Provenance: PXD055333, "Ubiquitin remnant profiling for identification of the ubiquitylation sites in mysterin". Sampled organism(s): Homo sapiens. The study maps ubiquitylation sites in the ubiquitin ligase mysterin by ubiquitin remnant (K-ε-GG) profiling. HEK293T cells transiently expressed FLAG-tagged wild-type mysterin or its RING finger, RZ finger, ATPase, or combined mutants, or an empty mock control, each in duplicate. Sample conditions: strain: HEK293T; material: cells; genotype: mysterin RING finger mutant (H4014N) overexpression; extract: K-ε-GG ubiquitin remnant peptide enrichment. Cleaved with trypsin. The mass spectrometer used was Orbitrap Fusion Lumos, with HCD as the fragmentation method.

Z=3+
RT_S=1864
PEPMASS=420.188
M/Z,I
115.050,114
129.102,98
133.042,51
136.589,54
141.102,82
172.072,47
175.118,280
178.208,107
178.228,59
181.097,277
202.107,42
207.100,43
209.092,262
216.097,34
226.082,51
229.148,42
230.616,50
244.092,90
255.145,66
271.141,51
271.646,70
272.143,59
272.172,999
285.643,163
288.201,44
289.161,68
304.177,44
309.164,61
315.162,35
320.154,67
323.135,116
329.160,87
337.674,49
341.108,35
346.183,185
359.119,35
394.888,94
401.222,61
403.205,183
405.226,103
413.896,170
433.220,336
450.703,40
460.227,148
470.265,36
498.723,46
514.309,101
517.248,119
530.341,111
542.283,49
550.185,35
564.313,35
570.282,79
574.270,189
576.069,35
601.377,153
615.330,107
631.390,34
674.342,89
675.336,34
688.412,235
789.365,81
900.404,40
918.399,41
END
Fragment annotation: 175.118 y1 +R; 272.172 y2 +P; 136.589 y2(2+); 514.309 y3 +K(+114.04); 674.342 y4 +C(+57.02); 337.674 y4(2+); 789.365 y5 +D; 918.399 y6 +E; 255.145 y2-NH3; 329.160 y4-NH3(2+); 900.404 y6-H2O; 450.703 y6-H2O(2+); 209.092 b2-H2O; 323.135 b3-H2O; 341.108 int NED-H2O; 359.119 int NED; 133.042 immonium C(cam)
Best match: EPNEDC(+57.02)K(+114.04)PR
Conf.: 99%
Alternative assignments: nothing close
Molecular formula: C49H79N17O20S
Monoisotopic mass: 1257.5408 Da
Intensity explained: 36%
Bond coverage: 6 of 8
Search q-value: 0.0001
Protein: Catenin delta-1 (CTNND1, O60716)
Species: Homo sapiens
Observed mass: 1257.542 Da